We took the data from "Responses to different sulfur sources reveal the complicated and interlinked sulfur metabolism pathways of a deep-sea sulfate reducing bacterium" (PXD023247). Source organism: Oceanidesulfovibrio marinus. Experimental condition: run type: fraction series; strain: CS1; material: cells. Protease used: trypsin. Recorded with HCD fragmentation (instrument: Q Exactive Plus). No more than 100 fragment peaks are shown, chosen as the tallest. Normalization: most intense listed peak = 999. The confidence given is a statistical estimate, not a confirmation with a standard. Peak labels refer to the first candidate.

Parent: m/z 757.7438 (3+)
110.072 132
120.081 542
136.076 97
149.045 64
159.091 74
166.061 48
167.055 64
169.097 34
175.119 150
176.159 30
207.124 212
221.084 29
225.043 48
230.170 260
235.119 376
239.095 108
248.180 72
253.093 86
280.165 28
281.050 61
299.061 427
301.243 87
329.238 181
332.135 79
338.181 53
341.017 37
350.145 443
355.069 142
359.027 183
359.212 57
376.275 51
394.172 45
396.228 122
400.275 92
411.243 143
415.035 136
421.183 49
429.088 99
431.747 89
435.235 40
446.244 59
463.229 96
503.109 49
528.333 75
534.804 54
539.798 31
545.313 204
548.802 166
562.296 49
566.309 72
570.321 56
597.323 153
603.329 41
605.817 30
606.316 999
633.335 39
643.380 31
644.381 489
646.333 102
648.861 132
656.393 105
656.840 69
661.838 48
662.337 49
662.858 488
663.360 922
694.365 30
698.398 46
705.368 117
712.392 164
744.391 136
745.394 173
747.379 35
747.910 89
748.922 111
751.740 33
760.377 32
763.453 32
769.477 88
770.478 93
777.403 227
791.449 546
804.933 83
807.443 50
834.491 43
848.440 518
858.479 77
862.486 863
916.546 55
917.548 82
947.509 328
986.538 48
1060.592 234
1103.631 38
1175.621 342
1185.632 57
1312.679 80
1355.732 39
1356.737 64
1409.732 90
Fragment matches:
110.072 → immonium H
120.081 → immonium F
169.097 → internal-AP
175.119 → y1
207.124 → internal-PH-28
230.170 → cleaved tag
235.119 → internal-PH
253.093 → internal-HD
350.145 → internal-PHD
359.212 → b1
421.183 → internal-APHD
446.244 → b2
463.229 → internal-PHDL
539.798 → b8-18(2+)
545.313 → b3
548.802 → b8(2+)
562.296 → internal-PHDLV
566.309 → y4
606.316 → b9(2+)
633.335 → internal-PHDLVA
644.381 → b4
646.333 → y5-17
656.840 → y11(2+)
662.858 → b10(2+)
663.360 → y5
705.368 → y12(2+)
712.392 → b11(2+)
747.910 → b12(2+)
751.740 → precursor-18(3+)
760.377 → y6-17
763.453 → a5
777.403 → y6
791.449 → b5
804.933 → b13(2+)
834.491 → a6
848.440 → y7
862.486 → b6
947.509 → y8
1060.592 → y9
1175.621 → y10
1312.679 → y11
1409.732 → y12
Best candidate: [TMT6plex]-ESVVFAPHDLVANPPFFR (almost certain, 99%)
Molecular formula: C105[13C]4H160N25[15N]O27
Theoretical neutral mass: 2270.2051 Da
Error: +2.0 ppm
Matched intensity: 68%
Bond coverage: 15 of 17
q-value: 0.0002
Neutral mass: 2270.210 Da
Order not fixed by the main ion series: P15-F17